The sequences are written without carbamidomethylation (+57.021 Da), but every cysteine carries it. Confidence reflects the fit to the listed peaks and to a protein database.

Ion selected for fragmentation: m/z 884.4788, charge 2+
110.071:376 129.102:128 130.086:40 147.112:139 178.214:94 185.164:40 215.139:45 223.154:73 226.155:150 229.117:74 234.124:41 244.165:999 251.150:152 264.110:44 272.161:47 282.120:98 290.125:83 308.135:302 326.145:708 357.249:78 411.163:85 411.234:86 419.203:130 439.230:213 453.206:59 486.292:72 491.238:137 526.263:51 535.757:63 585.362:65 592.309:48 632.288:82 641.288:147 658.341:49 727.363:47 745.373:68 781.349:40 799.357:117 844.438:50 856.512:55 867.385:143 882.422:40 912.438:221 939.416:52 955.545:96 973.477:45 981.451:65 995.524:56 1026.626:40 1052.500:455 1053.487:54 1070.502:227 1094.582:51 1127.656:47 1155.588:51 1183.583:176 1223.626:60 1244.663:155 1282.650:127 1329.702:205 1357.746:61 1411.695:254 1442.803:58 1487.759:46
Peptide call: TSHLSDTGISALVEIPK - firm
Molecular formula: C77H130N20O27
Calculated mass: 1766.9414 Da
Error: +0.9 ppm
Annotation: 110.071 -> immonium H | 129.102 -> y1-H2O | 130.086 -> y1-NH3 | 147.112 -> y1 | 223.154 -> internal HL-CO | 226.155 -> y2-H2O | 229.117 -> internal VE | 244.165 -> y2 | 251.150 -> internal HL | 272.161 -> internal TGI | 308.135 -> b3-H2O | 326.145 -> b3 | 357.249 -> y3 | 411.234 -> a4 | 439.230 -> b4 | 453.206 -> internal HLSD | 486.292 -> y4 | 491.238 -> b10-H2O 2+ | 526.263 -> b5 | 535.757 -> b11 2+ | 585.362 -> y5 | 592.309 -> b12 2+ | 641.288 -> b6 | 781.349 -> b8-H2O | 799.357 -> b8 | 856.512 -> y8 | 912.438 -> b9 | 981.451 -> b10-H2O | 1026.626 -> y10 | 1052.500 -> b11-H2O | 1070.502 -> b11 | 1127.656 -> y11 | 1183.583 -> b12 | 1282.650 -> b13 | 1411.695 -> b14 | 1442.803 -> y14

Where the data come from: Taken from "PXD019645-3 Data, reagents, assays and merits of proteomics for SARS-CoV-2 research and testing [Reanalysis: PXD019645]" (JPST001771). Sample conditions: material: cells. Peptides were produced with trypsin as the protease. Data were collected on Orbitrap Fusion Lumos.